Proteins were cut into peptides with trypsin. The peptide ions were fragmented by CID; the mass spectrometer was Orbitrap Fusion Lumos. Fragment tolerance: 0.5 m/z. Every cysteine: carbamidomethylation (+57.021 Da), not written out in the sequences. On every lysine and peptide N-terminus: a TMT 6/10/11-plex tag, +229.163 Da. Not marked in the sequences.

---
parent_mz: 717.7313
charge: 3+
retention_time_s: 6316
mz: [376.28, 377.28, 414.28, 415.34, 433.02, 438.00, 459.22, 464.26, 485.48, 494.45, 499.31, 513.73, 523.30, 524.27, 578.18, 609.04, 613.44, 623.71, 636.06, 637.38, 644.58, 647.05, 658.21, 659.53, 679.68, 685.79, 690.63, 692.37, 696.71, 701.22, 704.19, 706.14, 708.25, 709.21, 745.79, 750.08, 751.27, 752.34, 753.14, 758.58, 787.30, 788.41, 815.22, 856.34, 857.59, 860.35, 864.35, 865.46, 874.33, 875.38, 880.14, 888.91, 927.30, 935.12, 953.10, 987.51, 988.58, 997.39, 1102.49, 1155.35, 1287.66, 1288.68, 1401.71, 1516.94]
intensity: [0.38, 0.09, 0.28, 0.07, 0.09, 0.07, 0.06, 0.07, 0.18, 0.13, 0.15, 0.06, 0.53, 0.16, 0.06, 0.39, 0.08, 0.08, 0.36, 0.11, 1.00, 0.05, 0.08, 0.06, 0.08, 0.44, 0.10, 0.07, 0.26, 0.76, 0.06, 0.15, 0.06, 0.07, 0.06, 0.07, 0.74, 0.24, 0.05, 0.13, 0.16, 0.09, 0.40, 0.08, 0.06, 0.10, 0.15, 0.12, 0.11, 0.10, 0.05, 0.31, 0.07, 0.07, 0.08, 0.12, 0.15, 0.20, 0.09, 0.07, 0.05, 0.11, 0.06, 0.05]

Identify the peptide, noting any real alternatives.
ALPFESINDAIDLM[+15.9949]K
Certainty: very strong

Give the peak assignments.
y1 at 376.28 | y2 at 523.30 | y3 at 636.06 | y4 at 751.27 | y5 at 864.35 | y5(2+) at 433.02 | b2 at 414.28 | b4 at 658.21 | b5 at 787.30 | b6 at 874.33 | b7 at 987.51 | b7(2+) at 494.45 | b9(2+) at 609.04 | b10 at 1287.66 | b10(2+) at 644.58 | b11(2+) at 701.22 | b12(2+) at 758.58 | b13(2+) at 815.22 | b14(2+) at 888.91 | y13-H2O(2+) at 860.35 | b6-H2O at 856.34 | b7-H2O(2+) at 485.48 | y1 isotope at 377.28 | b2 isotope at 415.34 | y2 isotope at 524.27 | y4 isotope at 752.34 | b5 isotope at 788.41

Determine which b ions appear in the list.
b2, b4, b5, b6, b7, b9, b10, b11, b12, b13 and b14.

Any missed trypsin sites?
There are none.

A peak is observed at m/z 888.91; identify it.
At m/z 888.91 the ion is b14(2+), which denotes the first 14 residues (ALPFESINDAIDLM), charge 2+.